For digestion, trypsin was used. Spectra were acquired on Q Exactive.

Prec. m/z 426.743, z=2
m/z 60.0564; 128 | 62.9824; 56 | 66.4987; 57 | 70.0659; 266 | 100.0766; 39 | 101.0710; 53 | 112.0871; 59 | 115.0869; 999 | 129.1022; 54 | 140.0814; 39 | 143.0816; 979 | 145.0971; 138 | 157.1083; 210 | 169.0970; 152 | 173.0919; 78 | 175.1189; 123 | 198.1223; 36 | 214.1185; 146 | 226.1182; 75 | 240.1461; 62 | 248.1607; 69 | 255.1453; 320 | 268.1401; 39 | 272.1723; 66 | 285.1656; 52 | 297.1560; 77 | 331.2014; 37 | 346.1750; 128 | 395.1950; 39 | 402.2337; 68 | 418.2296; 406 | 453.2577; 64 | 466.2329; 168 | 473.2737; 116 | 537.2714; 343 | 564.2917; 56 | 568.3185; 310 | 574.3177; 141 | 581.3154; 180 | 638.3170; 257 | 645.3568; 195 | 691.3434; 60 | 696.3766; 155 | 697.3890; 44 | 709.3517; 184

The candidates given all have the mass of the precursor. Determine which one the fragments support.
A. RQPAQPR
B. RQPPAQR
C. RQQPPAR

A, peptide RQPAQPR. A count of matched b and y ions gives 7 for A, 4 for B and 4 for C.

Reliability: secure
Interpreted peaks: {"418.2296": "prec-17^2+", "255.1453": "y2-17", "568.3185": "y5", "70.0659": "imm P", "157.1083": "y1-18", "581.3154": "b5", "696.3766": "y6", "175.1189": "y1", "297.1560": "internal-QPA", "272.1723": "y2", "453.2577": "b4", "112.0871": "imm R-17", "564.2917": "b5-17", "101.0710": "imm Q", "285.1656": "b2", "268.1401": "b2-17"}